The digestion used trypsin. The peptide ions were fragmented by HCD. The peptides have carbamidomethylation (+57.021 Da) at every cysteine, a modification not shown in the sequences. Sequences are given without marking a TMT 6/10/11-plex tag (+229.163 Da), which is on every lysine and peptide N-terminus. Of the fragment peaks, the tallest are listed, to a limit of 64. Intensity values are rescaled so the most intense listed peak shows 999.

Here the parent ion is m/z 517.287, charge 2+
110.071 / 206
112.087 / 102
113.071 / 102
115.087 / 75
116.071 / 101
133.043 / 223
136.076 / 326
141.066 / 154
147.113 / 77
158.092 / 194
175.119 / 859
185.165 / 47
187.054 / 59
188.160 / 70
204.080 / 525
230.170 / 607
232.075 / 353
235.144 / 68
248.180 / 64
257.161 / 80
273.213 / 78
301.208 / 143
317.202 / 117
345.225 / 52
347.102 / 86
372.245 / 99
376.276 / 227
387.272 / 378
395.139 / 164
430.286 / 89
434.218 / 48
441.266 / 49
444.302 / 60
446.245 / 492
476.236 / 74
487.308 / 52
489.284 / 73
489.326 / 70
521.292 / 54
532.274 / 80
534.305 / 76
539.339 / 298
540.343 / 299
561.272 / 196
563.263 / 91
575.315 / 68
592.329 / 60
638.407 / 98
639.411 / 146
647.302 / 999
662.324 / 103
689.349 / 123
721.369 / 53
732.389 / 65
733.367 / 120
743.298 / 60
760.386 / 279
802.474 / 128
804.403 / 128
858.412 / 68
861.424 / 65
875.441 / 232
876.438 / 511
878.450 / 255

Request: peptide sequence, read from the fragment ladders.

Precursor record: m/z 517.287 | charge 2+ | neutral mass 1032.559 Da.

y fragments, read from the C-terminus, starting with one water and one proton (19.018):
y1 175.119: +156.101 = R
y3 387.272: +212.153 = possibly L/I + V (order not shown)
y5 662.324: +275.052 = possibly C(+57.02) + D (order not shown)
y6 733.367: +71.043 = A
From the end of the y ladder to the whole peptide (MH+): 300.20 = A with the terminal +229.16

Take a proton (1.007) as the start and read the b series from the N-terminus:
b1 301.208: +300.201 = A with the terminal +229.16
b2 372.245: +71.037 = A
b3 532.274: +160.029 = C(+57.02)
b4 647.302: +115.028 = D
b5 760.386: +113.084 = L/I
Last b ion to MH+ minus water: 255.17 = possibly R + V (order not shown)

Between the cleavages of b 760.386 and y 175.119, by the precursor mass: 99.07 = V

Match: AACDLVR, calculated mass 1032.559 Da. Note that the steps do not separate L from I.

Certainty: 99%
Assigned peaks:
Imm-R-NH3 112.087
Imm-C(cam) 133.043
y1-NH3 158.092
y1 175.119
cleaved tag 230.170
y2-NH3 257.161
a1 273.213
b1 301.208
int ACD 347.102
b2 372.245
y3 387.272
b3 532.274
b4 647.302
y5 662.324
a5 732.389
y6 733.367
b5 760.386